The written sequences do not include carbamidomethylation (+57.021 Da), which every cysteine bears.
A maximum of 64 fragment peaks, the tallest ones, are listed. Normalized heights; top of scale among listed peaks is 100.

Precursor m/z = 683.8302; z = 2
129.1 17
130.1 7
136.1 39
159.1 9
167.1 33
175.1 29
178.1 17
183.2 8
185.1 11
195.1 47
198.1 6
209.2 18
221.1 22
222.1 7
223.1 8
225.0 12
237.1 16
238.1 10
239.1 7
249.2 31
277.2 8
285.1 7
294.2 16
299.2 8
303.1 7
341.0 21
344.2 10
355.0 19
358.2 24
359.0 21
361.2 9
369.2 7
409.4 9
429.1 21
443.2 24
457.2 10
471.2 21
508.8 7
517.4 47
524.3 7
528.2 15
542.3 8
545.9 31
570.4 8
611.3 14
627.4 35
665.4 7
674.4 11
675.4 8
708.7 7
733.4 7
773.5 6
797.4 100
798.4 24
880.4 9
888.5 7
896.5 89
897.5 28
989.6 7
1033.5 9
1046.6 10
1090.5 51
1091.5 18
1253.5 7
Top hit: IYGHVDASYWR, near certain, 99%
Chemical formula: C64H87N17O17
From protein: Nucleotidyl transferase (mpg1, I7G505)
Position in protein: 225-235
Species: Mycolicibacterium smegmatis
Assignments: 797.4 is y6; 896.5 is y7; 1090.5 is y9; 517.4 is y8++; 136.1 is imm. Y; 627.4 is y10++; 249.2 is a2; 545.9 is y9++; 175.1 is y1; 897.5 is y7 iso1; 443.2 is a4; 798.4 is y6 iso1; 471.2 is b4; 1091.5 is y9 iso1; 611.3 is y4; 344.2 is y2-NH3; 361.2 is y2; 159.1 is imm. W; 1033.5 is y8; 570.4 is b5; 277.2 is b2; 524.3 is y3; 1253.5 is y10; 989.6 is b9-NH3; 665.4 is y5-NH3

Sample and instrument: Organism: Mycolicibacterium smegmatis. Recorded for this sample: material: whole cells; medium: Middlebrook 7H9; time: mid-exponential phase (OD600 0.8); genotype: nagA deletion mutant. The digesting enzyme was trypsin. Analysis was carried out on Orbitrap Fusion. MS2 resolution: low (0.5 m/z tolerance).